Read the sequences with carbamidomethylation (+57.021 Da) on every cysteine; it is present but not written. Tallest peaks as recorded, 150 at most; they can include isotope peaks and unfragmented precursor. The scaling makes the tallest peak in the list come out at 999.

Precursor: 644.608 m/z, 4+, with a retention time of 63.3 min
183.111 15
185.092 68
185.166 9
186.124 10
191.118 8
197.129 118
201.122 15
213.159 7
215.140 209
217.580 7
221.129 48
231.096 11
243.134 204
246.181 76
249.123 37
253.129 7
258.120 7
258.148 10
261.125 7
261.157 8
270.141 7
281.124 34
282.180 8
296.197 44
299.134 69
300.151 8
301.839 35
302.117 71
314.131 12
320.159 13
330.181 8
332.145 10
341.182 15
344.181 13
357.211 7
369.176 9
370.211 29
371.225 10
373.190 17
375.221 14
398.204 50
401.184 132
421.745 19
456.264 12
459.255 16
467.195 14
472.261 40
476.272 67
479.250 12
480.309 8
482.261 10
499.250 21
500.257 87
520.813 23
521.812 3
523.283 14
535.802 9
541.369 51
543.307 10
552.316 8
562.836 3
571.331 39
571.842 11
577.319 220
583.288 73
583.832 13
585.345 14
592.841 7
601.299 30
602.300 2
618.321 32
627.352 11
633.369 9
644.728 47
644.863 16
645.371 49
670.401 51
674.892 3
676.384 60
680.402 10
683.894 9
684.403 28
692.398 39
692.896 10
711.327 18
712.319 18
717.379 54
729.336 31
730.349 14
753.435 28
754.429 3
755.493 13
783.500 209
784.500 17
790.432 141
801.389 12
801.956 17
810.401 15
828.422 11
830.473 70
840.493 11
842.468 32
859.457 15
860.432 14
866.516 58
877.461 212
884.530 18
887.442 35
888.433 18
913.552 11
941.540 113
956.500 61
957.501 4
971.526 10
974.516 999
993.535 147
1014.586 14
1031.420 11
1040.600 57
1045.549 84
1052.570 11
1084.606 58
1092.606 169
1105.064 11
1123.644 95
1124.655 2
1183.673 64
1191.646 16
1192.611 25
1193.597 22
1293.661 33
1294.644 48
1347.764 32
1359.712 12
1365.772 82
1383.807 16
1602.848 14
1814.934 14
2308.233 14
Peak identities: [(246.181, "y2"), (375.221, "y3"), (476.272, "y4"), (577.319, "y5"), (676.384, "y6"), (790.432, "y7"), (877.461, "y8"), (974.516, "y9"), (1045.549, "y10"), (523.283, "y10^2"), (1192.611, "y11"), (1293.661, "y12"), (243.134, "b2"), (344.181, "b3"), (783.500, "b7"), (1084.606, "b10"), (1183.673, "b11"), (1383.807, "b13"), (692.398, "b13^2"), (357.211, "y3-18"), (330.181, "y6-17^2"), (859.457, "y8-18"), (860.432, "y8-17"), (956.500, "y9-18"), (479.250, "y9-17^2"), (482.261, "b5-18"), (583.832, "b11-17^2"), (633.369, "b12-17^2"), (1365.772, "b13-18"), (683.894, "b13-17^2"), (215.140, "a2"), (183.111, "int(VT-18)"), (185.092, "int(PS)"), (185.166, "int(VL-28)"), (201.122, "int(VT)"), (213.159, "int(VL)"), (221.129, "int(TF-28)"), (231.096, "int(ET)"), (249.123, "int(TF)"), (281.124, "int(PSN-18)"), (299.134, "int(PSN)"), (302.117, "int(PGM[+15.9949])"), (320.159, "int(TFA)"), (332.145, "int(TTE)"), (398.204, "int(PSNV)"), (401.184, "int(PGM[+15.9949]V)"), (472.261, "int(K[+42.0470]PGM[+15.9949])"), (499.250, "int(PSNVT)"), (601.299, "int(PGM[+15.9949]VVT)"), (602.300, "int(PGM[+15.9949]VVT)+i"), (692.896, "b13^2+i"), (784.500, "b7+i"), (957.501, "y9-18+i")]
Best candidate: IETGVLK[+42.0470]PGM[+15.9949]VVTFAPSNVTTEVK
ID confidence: medium, 65%
Lower-ranked matches: IETGVLK[+42.0470]P[+15.9949]GMVVTFAPSNVTTEVK [very low, 20%]; something else [very low, 15%]
Localization is not certain.
Source protein: Elongation factor 1-alpha (TEF, Q09069); Location: 266-289; Neutral mass: 2574.403 Da

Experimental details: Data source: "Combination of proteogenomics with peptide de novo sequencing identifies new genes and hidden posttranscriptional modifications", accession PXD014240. The biological source of the sample is Sordaria macrospora. Experimental condition: strain: R19027 (wild type); genotype: wild type; genome: PRJNA391581; material: mycelium; time: 7 days; medium: BMM liquid medium; method: trypsin digestion, pH 8. Protease: trypsin.